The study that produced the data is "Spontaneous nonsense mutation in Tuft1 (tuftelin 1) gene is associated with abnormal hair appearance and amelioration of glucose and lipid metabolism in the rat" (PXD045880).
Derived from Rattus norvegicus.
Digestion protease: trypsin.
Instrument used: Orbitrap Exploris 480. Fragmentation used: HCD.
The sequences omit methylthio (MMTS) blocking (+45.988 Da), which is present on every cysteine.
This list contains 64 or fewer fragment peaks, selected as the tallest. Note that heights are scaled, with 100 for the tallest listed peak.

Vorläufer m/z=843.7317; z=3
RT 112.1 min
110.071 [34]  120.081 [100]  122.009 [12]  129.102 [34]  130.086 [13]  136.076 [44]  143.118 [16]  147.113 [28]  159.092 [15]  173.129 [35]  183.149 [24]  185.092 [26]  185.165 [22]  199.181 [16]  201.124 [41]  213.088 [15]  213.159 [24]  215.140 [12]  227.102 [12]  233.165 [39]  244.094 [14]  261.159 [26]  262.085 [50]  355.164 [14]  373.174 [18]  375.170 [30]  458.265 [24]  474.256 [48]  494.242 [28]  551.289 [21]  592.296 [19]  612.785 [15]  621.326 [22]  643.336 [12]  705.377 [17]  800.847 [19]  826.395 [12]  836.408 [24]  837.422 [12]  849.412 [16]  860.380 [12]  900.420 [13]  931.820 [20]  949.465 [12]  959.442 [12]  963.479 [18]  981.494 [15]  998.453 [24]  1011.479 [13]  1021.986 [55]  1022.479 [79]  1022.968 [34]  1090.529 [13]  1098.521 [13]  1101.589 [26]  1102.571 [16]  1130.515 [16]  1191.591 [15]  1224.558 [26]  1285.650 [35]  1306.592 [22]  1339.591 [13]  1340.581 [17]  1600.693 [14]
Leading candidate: NM(ox)IPFDQM(ox)TIDDLNEVFPETK
Conf.: 90%
Mods: oxidation on M2 and oxidation on M8
Theoretical neutral mass: 2528.1451 Da
Share of listed intensity explained: 23%
Backbone bonds with an ion: 7 of 20
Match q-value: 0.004
From protein: ATP synthase peripheral stalk subunit d, mitochondrial (Atp5pd, P31399)
Observed mass: 2528.173 Da
Fragment matches: 147.113 -> y1, 474.256 -> y4, 621.326 -> y5, 963.479 -> y8, 1191.591 -> y10, 262.085 -> b2, 375.170 -> b3, 129.102 -> y1-H2O, 130.086 -> y1-NH3, 120.081 -> Imm-F